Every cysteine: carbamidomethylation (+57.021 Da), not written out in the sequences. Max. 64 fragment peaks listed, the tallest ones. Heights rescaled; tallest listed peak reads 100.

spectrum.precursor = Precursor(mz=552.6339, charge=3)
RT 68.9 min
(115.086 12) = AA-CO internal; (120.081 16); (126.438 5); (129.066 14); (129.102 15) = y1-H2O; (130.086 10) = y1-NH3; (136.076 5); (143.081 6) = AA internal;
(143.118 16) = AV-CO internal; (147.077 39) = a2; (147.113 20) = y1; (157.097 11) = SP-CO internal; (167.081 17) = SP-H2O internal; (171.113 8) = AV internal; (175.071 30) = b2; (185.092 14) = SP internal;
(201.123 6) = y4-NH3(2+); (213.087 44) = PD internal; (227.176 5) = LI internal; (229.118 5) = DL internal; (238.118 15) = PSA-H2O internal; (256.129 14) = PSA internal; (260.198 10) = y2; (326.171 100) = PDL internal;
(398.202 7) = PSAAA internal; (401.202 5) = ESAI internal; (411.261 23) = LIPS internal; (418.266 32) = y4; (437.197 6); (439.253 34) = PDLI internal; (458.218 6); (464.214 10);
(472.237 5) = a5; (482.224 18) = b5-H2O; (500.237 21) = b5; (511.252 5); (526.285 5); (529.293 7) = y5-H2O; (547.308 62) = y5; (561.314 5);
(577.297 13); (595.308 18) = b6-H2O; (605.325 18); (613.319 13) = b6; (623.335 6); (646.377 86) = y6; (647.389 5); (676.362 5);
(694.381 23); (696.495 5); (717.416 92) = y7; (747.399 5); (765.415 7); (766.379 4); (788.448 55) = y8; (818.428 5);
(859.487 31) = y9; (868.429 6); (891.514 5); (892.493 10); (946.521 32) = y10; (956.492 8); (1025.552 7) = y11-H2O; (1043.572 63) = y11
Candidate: SSPDLIPSAAAVESAIK
Certainty: high
PTMs: none; Elemental formula: C72H122N18O26; Bond coverage: 12 of 16; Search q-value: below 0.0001; Stretches of unproven order: P3-L5, S14-A15

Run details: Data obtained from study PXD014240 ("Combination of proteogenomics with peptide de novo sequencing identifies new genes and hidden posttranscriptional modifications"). The sample comes from Sordaria macrospora. The sample: strain: R19027 (wild type); genotype: wild type; genome: PRJNA391581; material: mycelium; time: 7 days; medium: BMM liquid medium; method: trypsin digestion, pH 8. Peptides were generated by digestion with trypsin.